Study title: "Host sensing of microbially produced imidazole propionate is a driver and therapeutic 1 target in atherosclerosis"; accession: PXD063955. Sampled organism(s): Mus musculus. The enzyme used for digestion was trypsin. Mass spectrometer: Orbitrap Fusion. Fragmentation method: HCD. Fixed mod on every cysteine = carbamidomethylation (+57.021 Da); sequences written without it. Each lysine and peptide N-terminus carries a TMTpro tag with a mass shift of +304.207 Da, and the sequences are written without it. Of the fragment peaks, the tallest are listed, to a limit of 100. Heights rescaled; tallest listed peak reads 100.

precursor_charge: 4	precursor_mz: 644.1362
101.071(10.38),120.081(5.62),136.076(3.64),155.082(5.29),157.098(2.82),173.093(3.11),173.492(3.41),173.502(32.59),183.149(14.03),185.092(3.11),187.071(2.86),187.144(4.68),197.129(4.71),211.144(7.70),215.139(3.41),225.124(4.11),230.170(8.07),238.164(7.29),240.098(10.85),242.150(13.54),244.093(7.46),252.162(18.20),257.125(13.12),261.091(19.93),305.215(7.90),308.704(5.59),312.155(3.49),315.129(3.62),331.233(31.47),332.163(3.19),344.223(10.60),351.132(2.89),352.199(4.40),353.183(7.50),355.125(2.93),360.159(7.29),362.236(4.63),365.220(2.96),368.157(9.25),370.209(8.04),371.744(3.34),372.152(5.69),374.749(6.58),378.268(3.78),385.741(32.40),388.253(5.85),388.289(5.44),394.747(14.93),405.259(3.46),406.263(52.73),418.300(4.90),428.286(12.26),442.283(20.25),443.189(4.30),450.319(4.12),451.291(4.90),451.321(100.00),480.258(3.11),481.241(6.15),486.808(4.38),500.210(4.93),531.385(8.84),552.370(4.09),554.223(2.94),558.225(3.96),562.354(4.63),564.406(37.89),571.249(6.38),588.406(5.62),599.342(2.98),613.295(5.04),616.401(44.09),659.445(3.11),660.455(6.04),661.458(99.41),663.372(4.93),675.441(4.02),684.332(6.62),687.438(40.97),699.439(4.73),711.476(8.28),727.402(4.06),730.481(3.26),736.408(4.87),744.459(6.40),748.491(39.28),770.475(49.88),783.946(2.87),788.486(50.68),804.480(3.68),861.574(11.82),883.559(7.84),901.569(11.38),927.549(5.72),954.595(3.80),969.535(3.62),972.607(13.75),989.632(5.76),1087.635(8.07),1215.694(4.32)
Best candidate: TPLATIADQQQLQLSPLK, 99%
Modifications: only the fixed ones; Calculated mass: 2572.5085 Da; Error: +2.8 ppm; Matched intensity: 66%; Cleavages seen: 14 of 17; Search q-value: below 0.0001; Protein match: Ribonucleoside-diphosphate reductase subunit M2 (Rrm2, P11157); Neutral mass: 2572.516 Da; Order not shown by the fragments: P2-L3, Q10-L12
Peak assignments:
y1	451.321
y3	661.458
b1	406.263
b5	788.486
b5-H2O	770.475
b3	616.401
b4	687.438
y4	748.491
y2	564.406
y3^2	331.233
int. PL-CO	183.149
b7	972.607
int. QL	242.150
int. QQ	257.125
y5	861.574
b6	901.569
Q immonium	101.071
b8	1087.635
int. QQL	370.209
cleaved tag	305.215
b6-H2O	883.559
int. PL	211.144
int. DQ	244.093
y4^2	374.749
y6	989.632
int. DQQ	372.152
a3	588.406
int. AT-H2O	155.082
int. DQQQ	500.210
int. TI-H2O	197.129
int. TI-CO	187.144
y6-NH3^2	486.808
b9	1215.694
int. ADQQ	443.189
b7-H2O	954.595
a1	378.268
int. ADQ	315.129
int. TI	215.139
y4-H2O	730.481
int. AT	173.093
a4	659.445
int. SP	185.092
int. AD	187.071
int. SP-CO	157.098